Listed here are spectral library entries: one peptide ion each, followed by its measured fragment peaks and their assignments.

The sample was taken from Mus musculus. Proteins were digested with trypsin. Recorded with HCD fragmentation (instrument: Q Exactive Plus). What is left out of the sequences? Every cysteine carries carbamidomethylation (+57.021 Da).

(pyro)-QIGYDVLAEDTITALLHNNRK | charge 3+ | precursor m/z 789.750
175.1187	13	?
185.1278	8	int LA
187.1077	8	?
193.0970	50	int GY-28
197.1282	14	a2
201.0862	7	int AE
221.0917	21	int GY
225.1225	10	b2
279.0968	23	int YD
328.1853	10	int DVL
336.1183	100	int GYD
399.1496	8	?
417.1599	9	int AEDT
417.2105	43	a4
445.2075	29	b4
512.2363	9	?
530.2459	11	?
531.3022	22	y4
560.2343	91	b5
613.2902	9	?
631.2981	14	?
640.8741	10	y11^2
659.2980	16	b6
668.3571	47	y5
698.3855	7	y12^2
762.9108	13	y13^2
781.4432	39	y6
798.4271	41	y14^2
815.4167	7	?
833.4136	11	?
854.9705	37	y15^2
894.5253	29	y7
904.4753	11	?
905.0035	9	?
962.0178	12	y17^2
965.5675	26	y8
1066.6102	57	y9
1179.6906	13	y10
1280.7506	8	y11
1395.7610	12	y12
Confidence: 0.99

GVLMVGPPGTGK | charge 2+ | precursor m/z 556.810
84.0449	13	?
84.0813	23	imm K-17
86.0969	100	imm L/I
97.4446	8	?
101.0715	8	?
102.0553	13	?
104.0531	12	imm M
110.0716	24	?
120.0810	24	?
129.1023	37	a2
130.0863	9	y1-17
136.0757	21	?
143.0811	4	?
147.1128	16	y1
155.1175	4	?
157.0973	7	b2
158.0922	4	?
169.1334	8	?
175.1189	19	?
197.1286	10	?
201.1227	4	?
203.1204	10	?
204.1345	13	y2
215.1388	7	?
217.1362	7	int LM-28
219.0795	4	?
245.1320	7	int LM
270.1808	20	b3
272.1708	5	?
288.2041	8	?
301.1870	7	?
309.1075	11	?
401.2210	5	b4
613.3300	26	y7
682.2214	7	?
694.3517	5	?
712.3943	17	y8
841.4133	5	?
843.4329	9	y9
882.3747	5	?
Confidence: 0.99